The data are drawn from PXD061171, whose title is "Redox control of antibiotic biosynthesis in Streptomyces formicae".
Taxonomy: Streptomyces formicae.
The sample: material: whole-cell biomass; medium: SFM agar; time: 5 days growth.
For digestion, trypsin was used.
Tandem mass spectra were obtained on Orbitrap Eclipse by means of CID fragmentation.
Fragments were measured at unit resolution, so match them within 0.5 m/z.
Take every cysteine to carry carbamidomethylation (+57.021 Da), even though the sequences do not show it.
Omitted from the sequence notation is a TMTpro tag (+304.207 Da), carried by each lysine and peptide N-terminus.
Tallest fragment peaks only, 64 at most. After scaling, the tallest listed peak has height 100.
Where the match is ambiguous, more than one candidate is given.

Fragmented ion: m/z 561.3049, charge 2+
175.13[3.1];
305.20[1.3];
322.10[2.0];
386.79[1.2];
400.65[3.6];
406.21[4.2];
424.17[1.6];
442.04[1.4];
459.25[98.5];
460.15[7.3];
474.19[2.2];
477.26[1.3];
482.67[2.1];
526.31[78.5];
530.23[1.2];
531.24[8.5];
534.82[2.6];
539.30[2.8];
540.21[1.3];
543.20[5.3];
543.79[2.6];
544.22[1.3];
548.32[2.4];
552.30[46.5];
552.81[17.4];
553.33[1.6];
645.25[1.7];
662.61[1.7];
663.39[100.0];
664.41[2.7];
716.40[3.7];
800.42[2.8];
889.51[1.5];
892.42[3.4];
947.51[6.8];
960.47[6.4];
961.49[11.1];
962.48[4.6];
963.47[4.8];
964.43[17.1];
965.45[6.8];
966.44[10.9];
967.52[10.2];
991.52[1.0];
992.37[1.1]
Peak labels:
175.13,y(1)
322.10,y(2)
459.25,y(3)
716.40,y(6)
406.21,b(1)
477.26,b(2)
548.32,b(3)
663.39,b(4)
800.42,b(5)
947.51,b(6)
531.24,b(3)-NH3
552.30,parent-H2O++
460.15,y(3) iso1
664.41,b(4) iso1
Candidates, best first: {"TAADHFR": 0.99}
Modified residues: only the fixed ones
Precursor mass error: +0.2 ppm
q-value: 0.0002
Protein: D-alanyl-D-alanine carboxypeptidase (KY5_6636, A0A291QJL3)
Order not fixed by the main ion series: none